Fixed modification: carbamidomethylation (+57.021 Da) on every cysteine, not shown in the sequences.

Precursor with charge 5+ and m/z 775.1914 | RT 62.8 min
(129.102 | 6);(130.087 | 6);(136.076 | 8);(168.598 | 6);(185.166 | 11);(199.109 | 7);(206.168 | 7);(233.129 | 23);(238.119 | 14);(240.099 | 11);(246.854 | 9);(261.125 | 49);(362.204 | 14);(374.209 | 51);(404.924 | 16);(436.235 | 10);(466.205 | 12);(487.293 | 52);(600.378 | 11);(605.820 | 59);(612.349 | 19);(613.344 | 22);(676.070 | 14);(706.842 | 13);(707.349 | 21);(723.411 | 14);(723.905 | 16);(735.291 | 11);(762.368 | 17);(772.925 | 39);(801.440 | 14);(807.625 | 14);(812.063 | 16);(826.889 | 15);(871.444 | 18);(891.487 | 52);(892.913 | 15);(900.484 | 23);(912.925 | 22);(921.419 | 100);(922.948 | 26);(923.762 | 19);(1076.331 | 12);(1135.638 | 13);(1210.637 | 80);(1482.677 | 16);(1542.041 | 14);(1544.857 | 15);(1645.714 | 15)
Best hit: PYLLISTQIRMEVGPTMVGDEQSDPELMQHLGASK via the M+1 peak [90%]
PTMs: none
Molecular formula: C167H272N44O55S3
Protein's organism: Homo sapiens
Measured neutral mass: 3870.921 Da (M+1 peak)
Stretches of unproven order: P1-Y2, S6-V13, P15-T16, M17-V18, D20-Q22, S23-D24, P25-L27, M28-Q29, H30-L31, G32-K35
Peak identities:
  129.102 y1-H2O
  130.087 y1-NH3
  136.076 imm. Y
  199.109 PT internal
  233.129 a2
  261.125 b2
  362.204 y4
  374.209 b3
  436.235 QHLG internal
  487.293 b4
  600.378 b5
  605.820 y11 2+
  612.349 y6
  706.842 y13 2+
  707.349 y13 2+ 13C
  762.368 y14-NH3 2+
  772.925 b13 2+
  801.440 b14 2+
  826.889 y15-NH3 2+
  871.444 y8
  891.487 b16-H2O 2+
  892.913 y16 2+
  900.484 b16 2+
  921.419 y17 2+
  1210.637 y11
  1544.857 b13

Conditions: The sample comes from Homo sapiens. Protease used: trypsin. Which fragmentation method? HCD.